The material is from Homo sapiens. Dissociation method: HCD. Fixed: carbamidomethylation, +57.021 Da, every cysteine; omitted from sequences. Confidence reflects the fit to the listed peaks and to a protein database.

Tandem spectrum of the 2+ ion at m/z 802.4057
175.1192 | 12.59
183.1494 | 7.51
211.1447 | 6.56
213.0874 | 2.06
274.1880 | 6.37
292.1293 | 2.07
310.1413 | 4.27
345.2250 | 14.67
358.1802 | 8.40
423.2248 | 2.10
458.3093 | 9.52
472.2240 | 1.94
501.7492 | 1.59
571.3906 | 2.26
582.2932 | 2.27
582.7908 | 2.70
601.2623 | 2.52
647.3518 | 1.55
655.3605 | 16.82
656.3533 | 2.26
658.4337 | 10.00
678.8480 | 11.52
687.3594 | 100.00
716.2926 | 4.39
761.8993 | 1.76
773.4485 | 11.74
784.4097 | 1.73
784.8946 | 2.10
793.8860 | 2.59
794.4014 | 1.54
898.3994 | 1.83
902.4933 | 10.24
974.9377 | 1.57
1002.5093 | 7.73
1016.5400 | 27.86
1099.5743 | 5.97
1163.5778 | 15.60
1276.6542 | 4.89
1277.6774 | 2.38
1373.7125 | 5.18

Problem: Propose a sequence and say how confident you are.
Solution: ETPLM[+15.9949]NEDSILAVR - 0.99

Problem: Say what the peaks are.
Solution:
175.1192 y1
183.1494 int. PL-CO
211.1447 int. PL
213.0874 b2-H2O
274.1880 y2
310.1413 b3-H2O
345.2250 y3
358.1802 int. PLM[+15.9949]
423.2248 b4-H2O
458.3093 y4
472.2240 int. PLM[+15.9949]N
571.3906 y5
582.2932 y10++
582.7908 y10++ isotope
601.2623 int. PLM[+15.9949]NE
655.3605 y12-CH4SO++
658.4337 y6
678.8480 y12-NH3++
687.3594 y12++
716.2926 int. PLM[+15.9949]NED
773.4485 y7
793.8860 p-NH3++
902.4933 y8
1016.5400 y9
1099.5743 y10-CH4SO
1163.5778 y10
1276.6542 y11
1373.7125 y12